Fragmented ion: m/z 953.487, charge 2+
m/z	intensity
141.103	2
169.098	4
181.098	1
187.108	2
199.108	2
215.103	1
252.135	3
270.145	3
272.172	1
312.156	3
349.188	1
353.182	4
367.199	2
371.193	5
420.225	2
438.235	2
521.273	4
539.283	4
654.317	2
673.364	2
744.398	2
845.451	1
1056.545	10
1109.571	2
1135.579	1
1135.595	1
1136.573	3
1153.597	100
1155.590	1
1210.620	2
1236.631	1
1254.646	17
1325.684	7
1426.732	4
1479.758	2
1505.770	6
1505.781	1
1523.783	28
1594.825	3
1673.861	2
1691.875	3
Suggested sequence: DVPAPTATPPNTATATQPR (99%)
PTMs: none
Chemical formula: C81H132N24O29
Intensity explained: 92%
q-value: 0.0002
Order not shown by the fragments: D1-V2, P10-N11, T14-Q17, P18-R19
Peaks accounted for: 272.172 -> y2, 673.364 -> y6, 744.398 -> y7, 845.451 -> y8, 1056.545 -> y10, 1153.597 -> y11, 1254.646 -> y12, 1325.684 -> y13, 1426.732 -> y14, 1523.783 -> y15, 1594.825 -> y16, 1691.875 -> y17, 215.103 -> b2, 312.156 -> b3, 1135.579 -> y11-H2O, 1136.573 -> y11-NH3, 1236.631 -> y12-H2O, 1505.770 -> y15-H2O, 1673.861 -> y17-H2O, 187.108 -> a2, 141.103 -> internal-PA-CO, 169.098 -> internal-PA, 181.098 -> internal-PT-H2O, 199.108 -> internal-PT, 252.135 -> internal-APT-H2O, 270.145 -> internal-APT, 367.199 -> internal-PAPT, 371.193 -> internal-PTAT, 438.235 -> internal-PAPTA, 539.283 -> internal-PAPTAT

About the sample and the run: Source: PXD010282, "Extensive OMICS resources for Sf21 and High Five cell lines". Species in the dataset: Spodoptera frugiperda and Trichoplusia ni. Sample conditions: strain: High Five; material: cells; extract: tryptic peptides, high pH reversed-phase prefractionated; method: MaxQuant Andromeda peak list, HCD FTMS. Proteolytic enzyme: trypsin. Fragment peaks have been charge-reduced to 1+ wherever their charge could be determined.